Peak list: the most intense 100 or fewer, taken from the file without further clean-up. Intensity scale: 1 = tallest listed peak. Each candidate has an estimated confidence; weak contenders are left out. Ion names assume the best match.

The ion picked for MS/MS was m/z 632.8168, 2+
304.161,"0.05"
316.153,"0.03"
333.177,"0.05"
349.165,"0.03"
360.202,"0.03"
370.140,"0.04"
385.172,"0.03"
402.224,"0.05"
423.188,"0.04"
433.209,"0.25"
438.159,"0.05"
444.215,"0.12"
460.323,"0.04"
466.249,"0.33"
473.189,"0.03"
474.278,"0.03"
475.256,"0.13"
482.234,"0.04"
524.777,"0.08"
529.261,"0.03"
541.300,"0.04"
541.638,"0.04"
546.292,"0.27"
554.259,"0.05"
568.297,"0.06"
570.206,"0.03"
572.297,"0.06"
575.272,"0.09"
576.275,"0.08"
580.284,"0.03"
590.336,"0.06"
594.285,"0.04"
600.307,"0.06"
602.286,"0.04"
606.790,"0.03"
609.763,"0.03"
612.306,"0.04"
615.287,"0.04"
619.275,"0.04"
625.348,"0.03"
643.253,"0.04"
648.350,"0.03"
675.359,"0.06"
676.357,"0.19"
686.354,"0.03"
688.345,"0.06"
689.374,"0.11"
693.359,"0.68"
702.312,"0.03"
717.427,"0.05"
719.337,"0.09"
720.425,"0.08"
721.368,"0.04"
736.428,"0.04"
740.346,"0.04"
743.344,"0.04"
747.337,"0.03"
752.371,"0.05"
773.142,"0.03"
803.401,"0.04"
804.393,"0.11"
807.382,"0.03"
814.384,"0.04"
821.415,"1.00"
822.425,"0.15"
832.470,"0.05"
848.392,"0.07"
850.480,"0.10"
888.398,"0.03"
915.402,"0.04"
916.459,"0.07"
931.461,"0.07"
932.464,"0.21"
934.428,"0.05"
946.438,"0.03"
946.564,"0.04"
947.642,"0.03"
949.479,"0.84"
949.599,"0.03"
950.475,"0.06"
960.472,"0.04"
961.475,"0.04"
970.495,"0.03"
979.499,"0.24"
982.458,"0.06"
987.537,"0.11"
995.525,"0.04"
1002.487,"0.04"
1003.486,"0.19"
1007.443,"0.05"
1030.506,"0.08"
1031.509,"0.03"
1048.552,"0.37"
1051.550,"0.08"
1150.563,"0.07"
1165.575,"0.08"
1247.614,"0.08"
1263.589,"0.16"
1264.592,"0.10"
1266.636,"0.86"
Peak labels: 304.161 [y2], 433.209 [y3], 546.292 [y4], 693.359 [y5], 821.415 [y6], 949.479 [y7], 1048.552 [y8], 524.777 [y8 2+], 316.153 [b3], 444.215 [b4], 719.337 [b6], 529.261 [y4-NH3], 675.359 [y5-H2O], 803.401 [y6-H2O], 804.393 [y6-NH3], 931.461 [y7-H2O], 932.464 [y7-NH3], 580.284 [y9-H2O 2+], 554.259 [b5-H2O], 702.312 [b6-NH3], 822.425 [y6 iso1], 950.475 [y7 iso1]
Match: SEVQQFLEER
Match confidence: very high
Elemental formula: C54H85N15O20; Monoisotopic mass: 1263.6095 Da; Precursor mass error: +7.5 ppm; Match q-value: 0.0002; Measured neutral mass: 1263.619 Da

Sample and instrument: The biological material was derived from Phytophthora nicotianae. Sample details: material: zoospore flagella membrane fraction; time: zoospore stage; medium: V8 liquid medium, then 2% water agar for 7 days, zoospores released in water; extract: membrane-enriched (Mem-PER), SDS-PAGE gel band in-gel tryptic digest. Peptides were produced with trypsin as the protease. Recorded on timsTOF Pro.